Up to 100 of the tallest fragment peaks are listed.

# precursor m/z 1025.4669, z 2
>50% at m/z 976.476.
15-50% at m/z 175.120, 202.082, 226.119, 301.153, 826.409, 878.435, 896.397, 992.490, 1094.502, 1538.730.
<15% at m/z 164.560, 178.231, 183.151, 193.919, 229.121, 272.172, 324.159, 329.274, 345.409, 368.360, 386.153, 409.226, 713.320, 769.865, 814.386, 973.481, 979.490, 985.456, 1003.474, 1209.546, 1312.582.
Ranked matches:
1. SNVLLS(+79.97)FDDTPEKDSFR | almost certain
Modified residues: phosphorylation on S6
Calculated monoisotopic mass: 2048.9092 Da
Explained intensity: 61%
Bond coverage: 8 of 16
Protein: Tuberin (Tsc2, Q61037)
Residues: 918-934
Species: Mus musculus
Residues whose order the peaks leave open: S1-N2, L4-F7, P11-D14, S15-F16
What each peak is: 175.120 -> y_1, 202.082 -> b_2, 301.153 -> b_3, 409.226 -> y_3, 713.320 -> y_12-H3PO4++, 769.865 -> y_13-H3PO4++, 826.409 -> y_14-H3PO4++, 878.435 -> y_7, 973.481 -> b_9-H3PO4, 976.476 -> prec-H3PO4++, 979.490 -> y_8, 1094.502 -> y_9, 1209.546 -> y_10, 1538.730 -> y_13-H3PO4

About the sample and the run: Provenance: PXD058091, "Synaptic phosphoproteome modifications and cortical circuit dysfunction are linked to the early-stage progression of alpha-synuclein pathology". The sample comes from Mus musculus. Sample conditions: strain: C57; material: sensorimotor cortex homogenate; treatment: alpha-synuclein preformed fibrils; time: 3 months post-injection; extract: phosphopeptide enrichment (PolyMAC). Digest: trypsin. The spectra come from Orbitrap Fusion Lumos, and fragmentation was by HCD.